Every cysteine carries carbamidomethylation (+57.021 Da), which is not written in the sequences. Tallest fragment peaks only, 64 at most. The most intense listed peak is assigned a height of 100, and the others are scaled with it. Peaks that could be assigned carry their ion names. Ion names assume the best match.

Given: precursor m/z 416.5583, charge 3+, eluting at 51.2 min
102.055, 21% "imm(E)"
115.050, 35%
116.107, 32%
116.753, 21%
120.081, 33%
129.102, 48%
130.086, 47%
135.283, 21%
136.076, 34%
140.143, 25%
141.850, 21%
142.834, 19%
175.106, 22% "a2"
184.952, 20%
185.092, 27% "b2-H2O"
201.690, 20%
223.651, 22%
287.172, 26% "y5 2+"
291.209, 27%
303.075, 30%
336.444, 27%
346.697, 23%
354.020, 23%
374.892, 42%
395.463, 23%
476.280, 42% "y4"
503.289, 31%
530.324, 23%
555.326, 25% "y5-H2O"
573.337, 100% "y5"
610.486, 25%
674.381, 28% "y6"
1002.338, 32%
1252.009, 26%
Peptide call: TTEK[+114.0429]TPSLTR, probability 0.90
PTMs: a diglycine remnant of ubiquitin on K4
Chemical formula: C51H90N16O20
Error: +1.1 ppm
Explained intensity: 29%
Backbone bonds with an ion: 3 of 9
Stretches of unproven order: T1-K4, S7-R10

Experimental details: Sample organism: Homo sapiens. Conditions of this sample: strain: HCT116; material: cells; health: colon carcinoma; treatment: untreated; dose: 0 M; time: 0 min; extract: di-Gly peptide enrichment of TUBE-captured ubiquitylated proteins. Digestion enzyme: trypsin. The peptides were measured on Q Exactive.